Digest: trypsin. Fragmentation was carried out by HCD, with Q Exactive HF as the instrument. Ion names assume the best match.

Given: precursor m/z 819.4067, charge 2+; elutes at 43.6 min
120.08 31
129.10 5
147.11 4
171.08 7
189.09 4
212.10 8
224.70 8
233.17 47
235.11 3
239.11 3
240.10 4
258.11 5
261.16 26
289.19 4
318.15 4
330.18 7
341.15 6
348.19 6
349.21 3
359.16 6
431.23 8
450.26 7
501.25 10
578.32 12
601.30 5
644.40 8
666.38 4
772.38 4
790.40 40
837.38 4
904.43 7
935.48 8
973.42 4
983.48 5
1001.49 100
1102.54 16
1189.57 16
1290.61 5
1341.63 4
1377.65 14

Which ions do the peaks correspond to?
1001.49 y9 | 233.17 a2 | 790.40 y7 | 120.08 immonium F | 261.16 b2 | 1102.54 y10 | 1189.57 y11 | 1377.65 y13 | 578.32 y5 | 501.25 y9^2+ | 431.23 b4-H2O | 212.10 internal PN | 330.18 b3-H2O | 450.26 y4 | 904.43 y8 | 171.08 internal ST-H2O | 341.15 internal PDQ | 348.19 b3 | 983.48 y9-H2O | 129.10 y1-H2O | 1290.61 y12 | 189.09 internal ST | 772.38 y7-H2O | 147.11 y1 | 349.21 y3 | 235.11 internal FS

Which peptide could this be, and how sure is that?
1. LFSTSTPNPDQTTTK, probability 99%

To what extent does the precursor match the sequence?
m/z calculated: 819.4045. Resulting error: +2.7 ppm.

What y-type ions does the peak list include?
y1, y3, y4, y5, y7, y8, y9, y10, y11, y12 and y13.